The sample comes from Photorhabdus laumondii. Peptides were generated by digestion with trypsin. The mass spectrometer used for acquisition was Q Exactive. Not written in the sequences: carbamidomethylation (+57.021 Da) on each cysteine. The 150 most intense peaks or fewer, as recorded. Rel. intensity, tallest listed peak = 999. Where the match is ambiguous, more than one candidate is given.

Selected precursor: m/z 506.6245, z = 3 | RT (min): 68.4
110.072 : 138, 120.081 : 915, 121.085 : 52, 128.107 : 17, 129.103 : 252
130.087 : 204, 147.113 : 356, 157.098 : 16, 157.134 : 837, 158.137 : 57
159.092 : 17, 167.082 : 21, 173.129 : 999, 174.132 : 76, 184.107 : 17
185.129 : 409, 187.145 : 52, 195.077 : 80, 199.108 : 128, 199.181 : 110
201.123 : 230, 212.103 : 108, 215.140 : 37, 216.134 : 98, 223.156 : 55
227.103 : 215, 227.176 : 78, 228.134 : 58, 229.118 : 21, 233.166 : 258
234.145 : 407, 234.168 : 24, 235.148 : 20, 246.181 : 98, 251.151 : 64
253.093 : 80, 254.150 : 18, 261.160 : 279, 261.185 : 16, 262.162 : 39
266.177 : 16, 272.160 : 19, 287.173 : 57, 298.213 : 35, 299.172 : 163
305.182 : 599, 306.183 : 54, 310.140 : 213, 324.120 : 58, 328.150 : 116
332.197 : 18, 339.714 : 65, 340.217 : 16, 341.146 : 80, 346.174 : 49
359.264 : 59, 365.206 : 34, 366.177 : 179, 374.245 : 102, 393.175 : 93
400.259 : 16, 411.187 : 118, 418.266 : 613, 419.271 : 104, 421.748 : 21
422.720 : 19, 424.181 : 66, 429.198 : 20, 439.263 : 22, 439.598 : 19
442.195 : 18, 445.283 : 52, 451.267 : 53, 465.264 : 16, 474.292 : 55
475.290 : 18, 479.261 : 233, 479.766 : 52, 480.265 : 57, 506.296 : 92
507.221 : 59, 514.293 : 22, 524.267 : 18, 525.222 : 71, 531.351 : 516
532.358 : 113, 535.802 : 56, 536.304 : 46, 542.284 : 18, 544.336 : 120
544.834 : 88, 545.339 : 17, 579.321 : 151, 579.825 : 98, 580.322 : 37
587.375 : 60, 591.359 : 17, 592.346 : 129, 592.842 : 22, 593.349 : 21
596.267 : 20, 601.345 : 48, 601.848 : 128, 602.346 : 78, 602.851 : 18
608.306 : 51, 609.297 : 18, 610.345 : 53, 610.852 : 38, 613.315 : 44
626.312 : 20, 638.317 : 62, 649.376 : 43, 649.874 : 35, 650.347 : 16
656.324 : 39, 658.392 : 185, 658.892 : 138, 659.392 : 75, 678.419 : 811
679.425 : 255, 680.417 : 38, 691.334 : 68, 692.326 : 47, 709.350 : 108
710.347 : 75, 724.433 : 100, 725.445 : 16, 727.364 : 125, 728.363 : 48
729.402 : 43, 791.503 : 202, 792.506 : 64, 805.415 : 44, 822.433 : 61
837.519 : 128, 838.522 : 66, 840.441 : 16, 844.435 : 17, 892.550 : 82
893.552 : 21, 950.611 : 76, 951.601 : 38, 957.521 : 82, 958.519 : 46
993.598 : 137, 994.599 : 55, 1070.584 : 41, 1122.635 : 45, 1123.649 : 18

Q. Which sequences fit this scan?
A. ALNPETTLFLIASK
Estimated probability: 0.99

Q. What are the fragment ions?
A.
  120.081 F immonium
  157.134 a2
  678.419 y6
  418.266 y4
  305.182 y3
  531.351 y5
  185.129 b2
  234.145 y2
  147.113 y1
  261.160 internal-LF
  233.166 internal-LF-CO
  679.425 y6 13C
  129.103 y1-H2O
  201.123 y4-NH3++
  227.103 internal-PE
  310.140 internal-PET-H2O
  130.087 y1-NH3
  791.503 y7
  299.172 b3
  993.598 y9
  199.108 internal-PE-CO
  727.364 b7
  328.150 internal-PET
  532.358 y5 13C
  199.181 internal-LI-CO
  709.350 b7-H2O
  212.103 internal-NP
  419.271 y4 13C
  374.245 internal-LFL
  216.134 y2-H2O
  892.550 y8
  341.146 internal-NPE
  227.176 internal-LI
  710.347 b7-H2O 13C
  339.714 y6++
  792.506 y7 13C
  822.433 b8-H2O
  228.134 internal-LN
  287.173 y3-H2O
  158.137 a2 13C
  994.599 y9 13C
  306.183 y3 13C
  610.345 y11++
  121.085 F immonium 13C
  187.145 internal-TL-CO
  445.283 internal-FLIA
  608.306 b6-H2O
  601.345 y11-H2O++
  728.363 b7 13C
  1122.635 y10
  262.162 internal-LF 13C
  680.417 y6 13C2
  610.852 y11++ 13C
  215.140 internal-TL
  298.213 internal-LIA
  234.168 internal-LF-CO 13C
  893.552 y8 13C
  235.148 y2 13C
  626.312 b6
  429.198 internal-PETT
  272.160 internal-IAS
  442.195 internal-NPET
  542.284 internal-PETTL
  254.150 internal-IAS-H2O
  475.290 internal-TLFL
  1123.649 y10 13C
  184.107 internal-NP-CO
  840.441 b8
  400.259 y4-H2O
  340.217 y6++ 13C
  266.177 y5++
Likely also present: SLLDHILHLDIVK (3+, m/z 505.97): y2 246.181, y3 359.264, y4 474.292, y5 587.375, y6 724.433, y7 837.519, y8 950.611